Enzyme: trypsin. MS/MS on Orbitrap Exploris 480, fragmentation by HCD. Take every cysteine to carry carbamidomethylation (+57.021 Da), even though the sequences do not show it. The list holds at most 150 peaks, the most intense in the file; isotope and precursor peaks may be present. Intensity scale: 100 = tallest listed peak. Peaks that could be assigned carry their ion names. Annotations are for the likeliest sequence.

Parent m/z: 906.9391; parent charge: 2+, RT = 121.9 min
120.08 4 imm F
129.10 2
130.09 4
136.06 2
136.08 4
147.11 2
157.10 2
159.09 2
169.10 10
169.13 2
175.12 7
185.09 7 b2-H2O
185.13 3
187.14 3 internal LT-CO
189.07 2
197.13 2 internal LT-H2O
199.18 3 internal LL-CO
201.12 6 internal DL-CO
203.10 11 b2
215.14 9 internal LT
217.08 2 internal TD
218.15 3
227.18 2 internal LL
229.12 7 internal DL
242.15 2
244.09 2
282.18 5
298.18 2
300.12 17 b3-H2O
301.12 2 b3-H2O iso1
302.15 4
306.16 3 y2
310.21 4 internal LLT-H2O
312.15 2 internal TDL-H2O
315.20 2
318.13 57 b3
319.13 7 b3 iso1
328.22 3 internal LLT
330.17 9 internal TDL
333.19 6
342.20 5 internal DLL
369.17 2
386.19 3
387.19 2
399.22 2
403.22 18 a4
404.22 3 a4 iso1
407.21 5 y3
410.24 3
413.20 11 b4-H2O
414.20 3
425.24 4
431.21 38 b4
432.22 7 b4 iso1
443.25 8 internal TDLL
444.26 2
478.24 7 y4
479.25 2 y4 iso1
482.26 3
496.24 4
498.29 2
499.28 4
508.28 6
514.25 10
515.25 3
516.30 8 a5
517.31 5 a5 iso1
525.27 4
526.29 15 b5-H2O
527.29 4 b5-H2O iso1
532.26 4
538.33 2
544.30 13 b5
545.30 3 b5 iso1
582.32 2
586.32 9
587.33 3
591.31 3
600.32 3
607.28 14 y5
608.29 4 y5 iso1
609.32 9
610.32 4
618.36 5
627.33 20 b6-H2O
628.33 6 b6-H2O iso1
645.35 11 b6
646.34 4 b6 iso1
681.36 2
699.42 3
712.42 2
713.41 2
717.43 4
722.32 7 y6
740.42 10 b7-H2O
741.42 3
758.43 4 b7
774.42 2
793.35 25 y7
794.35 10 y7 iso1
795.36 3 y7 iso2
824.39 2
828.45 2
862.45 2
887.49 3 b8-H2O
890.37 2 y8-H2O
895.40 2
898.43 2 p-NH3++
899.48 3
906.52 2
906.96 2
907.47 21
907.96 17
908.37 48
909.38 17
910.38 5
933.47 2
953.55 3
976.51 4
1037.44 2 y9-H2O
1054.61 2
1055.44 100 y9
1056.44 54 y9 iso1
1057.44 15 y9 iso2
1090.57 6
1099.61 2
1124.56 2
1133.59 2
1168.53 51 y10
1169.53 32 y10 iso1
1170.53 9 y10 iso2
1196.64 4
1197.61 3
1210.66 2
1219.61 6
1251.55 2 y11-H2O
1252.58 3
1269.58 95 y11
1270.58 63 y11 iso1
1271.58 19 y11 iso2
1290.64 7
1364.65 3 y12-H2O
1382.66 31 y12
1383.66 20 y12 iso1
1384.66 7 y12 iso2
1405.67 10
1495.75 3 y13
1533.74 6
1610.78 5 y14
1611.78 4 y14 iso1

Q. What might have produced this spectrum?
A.
  TTDLLTLFDADEATMR (secure, 99%)

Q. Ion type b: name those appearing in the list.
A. b2, b3, b4, b5, b6 and b7.

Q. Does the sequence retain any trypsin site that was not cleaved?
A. No missed sites.

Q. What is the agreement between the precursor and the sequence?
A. That is an error of +1.4 ppm, since the calculated m/z is 906.9378.

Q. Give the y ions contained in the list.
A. y2, y3, y4, y5, y6, y7, y9, y10, y11, y12, y13 and y14.